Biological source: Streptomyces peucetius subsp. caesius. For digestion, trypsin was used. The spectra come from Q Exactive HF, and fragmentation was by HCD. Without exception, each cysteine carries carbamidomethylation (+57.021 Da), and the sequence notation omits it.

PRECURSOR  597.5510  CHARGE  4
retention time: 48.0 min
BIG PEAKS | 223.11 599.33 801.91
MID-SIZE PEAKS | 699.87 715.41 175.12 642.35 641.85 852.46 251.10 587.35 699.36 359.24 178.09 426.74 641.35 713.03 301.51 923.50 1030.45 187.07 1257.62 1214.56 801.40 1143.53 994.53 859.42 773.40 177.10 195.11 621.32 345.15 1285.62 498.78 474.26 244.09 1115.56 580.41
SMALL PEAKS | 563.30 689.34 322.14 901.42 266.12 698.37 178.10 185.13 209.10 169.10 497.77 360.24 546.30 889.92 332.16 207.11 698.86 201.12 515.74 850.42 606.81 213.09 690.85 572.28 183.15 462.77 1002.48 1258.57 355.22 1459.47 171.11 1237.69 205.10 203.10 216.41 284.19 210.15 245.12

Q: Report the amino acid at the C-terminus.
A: R = arginine.

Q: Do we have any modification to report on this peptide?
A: No, none to report.

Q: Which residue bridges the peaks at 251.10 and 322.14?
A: The peaks are 71.04 apart, matching alanine (A) with residue mass 71.04.

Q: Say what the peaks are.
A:
175.12  y_1
185.13  int. LA
187.07  int. DA
209.10  int. AH
223.11  a_2
251.10  b_2
266.12  int. HQ
322.14  b_3
359.24  y_3
426.74  y_7(2+)
474.26  y_4
497.77  y_9(2+)
587.35  y_5
689.34  y_18(3+)
698.37  y_6-NH3
713.03  y_19(3+)
715.41  y_6
852.46  y_7
923.50  y_8
994.53  y_9

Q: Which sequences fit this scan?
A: SYAAGRWTEEELAAHQLDALR
P(correct): 0.99
Could also be: -

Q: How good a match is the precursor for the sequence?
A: Theory gives m/z 597.5489; the error is then +3.5 ppm.

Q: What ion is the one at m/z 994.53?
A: The peak at m/z 994.53 is the ion y_9, which here means the last 9 residues (AAHQLDALR), charge 1+.

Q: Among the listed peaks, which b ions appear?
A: b2 and b3.

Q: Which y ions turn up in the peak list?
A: y1, y3, y4, y5, y6, y7, y8, y9, y18 and y19.